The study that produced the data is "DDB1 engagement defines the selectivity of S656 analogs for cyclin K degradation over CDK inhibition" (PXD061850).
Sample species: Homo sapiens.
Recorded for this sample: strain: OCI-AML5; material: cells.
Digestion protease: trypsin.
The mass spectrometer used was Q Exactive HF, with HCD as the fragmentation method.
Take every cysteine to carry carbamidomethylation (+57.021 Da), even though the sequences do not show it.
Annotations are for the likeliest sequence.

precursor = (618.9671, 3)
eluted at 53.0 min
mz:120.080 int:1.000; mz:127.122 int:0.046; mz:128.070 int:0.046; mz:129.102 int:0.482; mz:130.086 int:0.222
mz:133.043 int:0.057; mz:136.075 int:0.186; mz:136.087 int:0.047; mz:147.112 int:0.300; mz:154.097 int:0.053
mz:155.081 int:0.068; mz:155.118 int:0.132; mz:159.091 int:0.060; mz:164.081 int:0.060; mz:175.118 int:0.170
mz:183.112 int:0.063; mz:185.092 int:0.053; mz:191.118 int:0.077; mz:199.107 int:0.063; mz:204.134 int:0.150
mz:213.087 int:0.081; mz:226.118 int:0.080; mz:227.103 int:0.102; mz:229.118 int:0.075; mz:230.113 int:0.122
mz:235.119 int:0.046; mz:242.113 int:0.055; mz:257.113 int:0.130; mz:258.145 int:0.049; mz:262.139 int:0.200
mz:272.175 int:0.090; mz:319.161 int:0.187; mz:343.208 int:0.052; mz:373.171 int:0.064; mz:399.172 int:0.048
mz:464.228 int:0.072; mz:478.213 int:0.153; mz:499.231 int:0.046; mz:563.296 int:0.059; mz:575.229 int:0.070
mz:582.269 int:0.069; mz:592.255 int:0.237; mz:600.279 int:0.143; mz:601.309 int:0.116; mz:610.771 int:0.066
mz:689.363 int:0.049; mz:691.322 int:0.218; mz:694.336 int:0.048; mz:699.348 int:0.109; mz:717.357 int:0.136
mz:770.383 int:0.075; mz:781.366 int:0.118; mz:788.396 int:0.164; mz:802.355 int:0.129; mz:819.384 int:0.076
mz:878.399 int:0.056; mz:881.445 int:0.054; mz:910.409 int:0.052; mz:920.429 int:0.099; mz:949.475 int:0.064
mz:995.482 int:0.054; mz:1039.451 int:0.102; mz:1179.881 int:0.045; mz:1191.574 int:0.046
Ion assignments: 147.11 (y1 +K), 262.14 (y2 +D), 478.21 (y4 +SE), 592.26 (y5 +N), 691.32 (y6 +V), 819.38 (y7 +Q), 920.43 (y8 +T), 155.12 (b1 +[+26.0157]-K), 717.36 (b6), 788.40 (b7 +A), 129.10 (y1-18), 130.09 (y1-17), 373.17 (y3-18), 575.23 (y5-17), 802.36 (y7-17), 399.17 (b3-17), 499.23 (b4-18), 600.28 (b5-18), 699.35 (b6-18), 770.38 (b7-18), 127.12 (a1), 689.36 (a6), 230.11 (int(TQ)), 120.08 (immonium F), 133.04 (immonium C(cam))
Suggested sequence: [+26.0157]-KTCTTVAFTQVNSEDK
Confidence: good
Modifications: an acetaldehyde adduct on the N-terminus | Calculated monoisotopic mass: 1853.8829 Da | Error: -1.9 ppm | Matched intensity: 59% | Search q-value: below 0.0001 | From protein: Large ribosomal subunit protein eL8 (RPL7A, P62424) | Protein positions: 197-212 | Species: Homo sapiens | Neutral mass: 1853.879 Da | Order not shown by the fragments: T2-V6, S13-E14